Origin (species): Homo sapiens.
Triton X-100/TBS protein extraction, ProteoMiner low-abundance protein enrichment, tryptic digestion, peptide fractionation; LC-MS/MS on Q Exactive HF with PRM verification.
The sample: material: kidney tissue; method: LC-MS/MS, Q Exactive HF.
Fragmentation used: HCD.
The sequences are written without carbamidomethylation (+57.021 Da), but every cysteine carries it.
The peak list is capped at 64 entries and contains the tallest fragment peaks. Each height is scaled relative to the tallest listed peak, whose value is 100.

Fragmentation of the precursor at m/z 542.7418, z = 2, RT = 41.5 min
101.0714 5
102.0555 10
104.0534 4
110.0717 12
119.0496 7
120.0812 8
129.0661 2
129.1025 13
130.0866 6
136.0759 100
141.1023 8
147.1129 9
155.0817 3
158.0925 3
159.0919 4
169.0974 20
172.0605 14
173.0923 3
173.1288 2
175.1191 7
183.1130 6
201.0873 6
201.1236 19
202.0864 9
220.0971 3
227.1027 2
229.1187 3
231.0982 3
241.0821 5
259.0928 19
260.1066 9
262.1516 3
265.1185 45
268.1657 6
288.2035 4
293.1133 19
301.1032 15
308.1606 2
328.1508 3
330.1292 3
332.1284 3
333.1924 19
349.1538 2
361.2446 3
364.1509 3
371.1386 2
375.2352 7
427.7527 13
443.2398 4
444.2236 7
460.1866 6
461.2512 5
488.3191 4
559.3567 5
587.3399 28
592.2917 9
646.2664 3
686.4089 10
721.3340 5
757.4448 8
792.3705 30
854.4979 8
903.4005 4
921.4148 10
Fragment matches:
101.07 → imm. Q
102.06 → imm. E
104.05 → imm. M
129.10 → y1-H2O
130.09 → y1-NH3
136.08 → imm. Y
147.11 → y1
159.09 → imm. W
173.09 → internal-EA-CO
201.09 → internal-EA
260.11 → internal-MQ
265.12 → a2
293.11 → b2
330.13 → internal-EAE
332.13 → internal-AEM
333.19 → y2
364.15 → b3
443.24 → y3-H2O
444.22 → y3-NH3
460.19 → internal-AEMQ
461.25 → y3
592.29 → y4
721.33 → y5
792.37 → y6
903.40 → y7-H2O
921.41 → y7
First choice: YEAEMQWK
Certainty: secure
Alternative assignments: -
Mods: none
Molecular formula: C49H69N11O15S
Error: -0.4 ppm
Matched intensity: 55%
Cleavages seen: 7 of 7
Protein: NADH dehydrogenase [ubiquinone] 1 beta subcomplex subunit 10 (NDUFB10, O96000)
Order not shown by the fragments: none